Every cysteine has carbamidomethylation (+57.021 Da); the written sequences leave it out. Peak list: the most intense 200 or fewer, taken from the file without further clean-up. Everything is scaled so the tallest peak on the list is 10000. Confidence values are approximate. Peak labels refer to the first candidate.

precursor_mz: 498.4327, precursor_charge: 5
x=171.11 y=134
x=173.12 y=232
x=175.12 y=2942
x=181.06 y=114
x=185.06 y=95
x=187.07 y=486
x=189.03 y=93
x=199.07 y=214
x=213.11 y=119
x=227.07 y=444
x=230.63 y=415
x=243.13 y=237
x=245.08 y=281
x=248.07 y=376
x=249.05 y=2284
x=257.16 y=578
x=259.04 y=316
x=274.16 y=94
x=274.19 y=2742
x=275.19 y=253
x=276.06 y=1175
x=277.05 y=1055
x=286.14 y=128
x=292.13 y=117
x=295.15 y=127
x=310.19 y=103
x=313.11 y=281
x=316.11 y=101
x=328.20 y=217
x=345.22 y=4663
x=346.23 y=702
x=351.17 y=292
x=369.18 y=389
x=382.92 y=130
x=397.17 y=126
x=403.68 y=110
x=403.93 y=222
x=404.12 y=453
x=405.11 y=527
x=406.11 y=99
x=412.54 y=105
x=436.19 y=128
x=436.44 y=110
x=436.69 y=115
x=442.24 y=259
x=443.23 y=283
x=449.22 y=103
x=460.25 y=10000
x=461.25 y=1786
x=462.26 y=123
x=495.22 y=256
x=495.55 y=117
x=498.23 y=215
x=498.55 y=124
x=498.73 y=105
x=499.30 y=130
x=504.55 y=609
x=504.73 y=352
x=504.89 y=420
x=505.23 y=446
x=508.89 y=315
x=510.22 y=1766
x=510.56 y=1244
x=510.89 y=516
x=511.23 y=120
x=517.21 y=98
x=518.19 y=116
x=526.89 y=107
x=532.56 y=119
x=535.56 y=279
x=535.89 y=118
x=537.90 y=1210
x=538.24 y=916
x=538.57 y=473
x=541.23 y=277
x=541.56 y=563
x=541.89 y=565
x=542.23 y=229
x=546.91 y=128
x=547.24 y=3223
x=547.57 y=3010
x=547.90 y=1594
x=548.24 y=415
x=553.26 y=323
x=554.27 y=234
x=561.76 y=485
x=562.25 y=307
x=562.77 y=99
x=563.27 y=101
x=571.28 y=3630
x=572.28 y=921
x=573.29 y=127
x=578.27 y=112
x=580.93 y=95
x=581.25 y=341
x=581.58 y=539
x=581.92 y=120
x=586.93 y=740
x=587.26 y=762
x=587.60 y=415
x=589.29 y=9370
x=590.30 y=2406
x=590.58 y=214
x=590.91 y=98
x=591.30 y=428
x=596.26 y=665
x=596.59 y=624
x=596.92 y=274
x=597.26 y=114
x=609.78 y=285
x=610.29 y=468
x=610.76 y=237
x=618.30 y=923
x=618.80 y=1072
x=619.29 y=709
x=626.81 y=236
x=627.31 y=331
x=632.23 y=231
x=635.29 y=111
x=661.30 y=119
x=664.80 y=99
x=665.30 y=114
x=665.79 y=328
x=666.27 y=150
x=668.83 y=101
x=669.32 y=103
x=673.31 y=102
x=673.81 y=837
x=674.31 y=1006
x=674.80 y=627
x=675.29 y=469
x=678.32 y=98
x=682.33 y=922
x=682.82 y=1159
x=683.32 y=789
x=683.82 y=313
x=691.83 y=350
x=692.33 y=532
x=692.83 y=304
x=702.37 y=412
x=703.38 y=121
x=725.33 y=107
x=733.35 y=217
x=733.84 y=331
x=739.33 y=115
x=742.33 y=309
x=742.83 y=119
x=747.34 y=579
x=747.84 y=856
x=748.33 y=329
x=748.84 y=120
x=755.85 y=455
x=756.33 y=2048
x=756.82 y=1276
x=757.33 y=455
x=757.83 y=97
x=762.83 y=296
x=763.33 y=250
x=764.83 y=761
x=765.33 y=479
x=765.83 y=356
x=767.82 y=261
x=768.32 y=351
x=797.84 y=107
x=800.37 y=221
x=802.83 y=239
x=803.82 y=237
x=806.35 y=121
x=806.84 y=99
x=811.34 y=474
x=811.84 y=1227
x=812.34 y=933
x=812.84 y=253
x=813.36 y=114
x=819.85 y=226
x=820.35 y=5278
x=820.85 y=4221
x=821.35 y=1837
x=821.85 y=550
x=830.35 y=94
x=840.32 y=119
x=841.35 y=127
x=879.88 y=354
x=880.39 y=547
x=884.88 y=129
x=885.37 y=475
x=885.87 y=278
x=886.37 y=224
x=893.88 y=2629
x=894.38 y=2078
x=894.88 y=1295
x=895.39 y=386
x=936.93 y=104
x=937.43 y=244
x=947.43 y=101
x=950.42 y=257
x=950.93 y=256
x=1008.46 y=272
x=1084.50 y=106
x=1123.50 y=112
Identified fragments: 171.11 (internal AV) | 173.12 (y3 2+) | 175.12 (y1) | 187.07 (internal N[+0.9840]A) | 227.07 (internal ED-H2O) | 230.63 (y4 2+) | 243.13 (internal LE) | 245.08 (internal ED) | 248.07 (a2) | 257.16 (y2-NH3) | 274.19 (y2) | 275.19 (y2 13C) | 276.06 (b2) | 286.14 (y5-H2O 2+) | 292.13 (internal QY) | 295.15 (y5 2+) | 316.11 (internal EDA) | 328.20 (y3-NH3) | 345.22 (y3) | 346.23 (y3 13C) | 404.12 (b3) | 442.24 (y4-H2O) | 443.23 (y4-NH3) | 460.25 (y4) | 461.25 (y4 13C) | 462.26 (y4 13C2) | 504.55 (b12 3+) | 504.89 (b12 3+ 13C) | 505.23 (internal FLED) | 517.21 (b4) | 547.24 (b13 3+) | 547.57 (b13 3+ 13C) | 547.90 (b13 3+ 13C2) | 548.24 (b13 3+ 13C3) | 571.28 (y5-H2O) | 572.28 (y5-H2O 13C) | 573.29 (y5-H2O 13C2) | 589.29 (y5) | 590.30 (y5 13C) | 591.30 (y5 13C2) | 596.26 (b14 3+) | 596.59 (b14 3+ 13C) | 596.92 (b14 3+ 13C2) | 597.26 (b14 3+ 13C3) | 610.76 (b10 2+) | 632.23 (b5) | 665.79 (b11-H2O 2+) | 666.27 (b11-NH3 2+) | 756.33 (b12 2+) | 756.82 (b12 2+ 13C) | 757.33 (b12 2+ 13C2) | 757.83 (b12 2+ 13C3) | 811.34 (b13-H2O 2+) | 811.84 (b13-NH3 2+) | 812.34 (a7) | 820.35 (b13 2+) | 820.85 (b13 2+ 13C) | 821.35 (b13 2+ 13C2) | 821.85 (b13 2+ 13C3) | 840.32 (b7) | 884.88 (b14-H2O 2+) | 885.37 (b14-NH3 2+) | 893.88 (b14 2+) | 894.38 (b14 2+ 13C) | 894.88 (b14 2+ 13C2) | 895.39 (b14 2+ 13C3) | 950.42 (b15 2+) | 950.93 (b15 2+ 13C)
Assignment: DCQLN[+0.9840]AHKDHQYQFLEDAVR 70% / DCQ[+0.9840]LNAHKDHQYQFLEDAVR 20%
Source protein: Transcription intermediary factor 1-beta (TRIM28, Q13263)
Neutral mass: 2487.127 Da

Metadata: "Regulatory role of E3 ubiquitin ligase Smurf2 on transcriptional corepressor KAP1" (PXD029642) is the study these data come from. Sample species: Homo sapiens. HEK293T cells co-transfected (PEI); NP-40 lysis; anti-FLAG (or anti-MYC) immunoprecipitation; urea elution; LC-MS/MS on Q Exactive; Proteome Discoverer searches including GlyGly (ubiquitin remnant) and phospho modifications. Recorded for this sample: strain: HEK293T; material: cells; genotype: FLAG-KAP1 overexpression. Proteins were cut into peptides with trypsin. MS/MS on Q Exactive, fragmentation by HCD.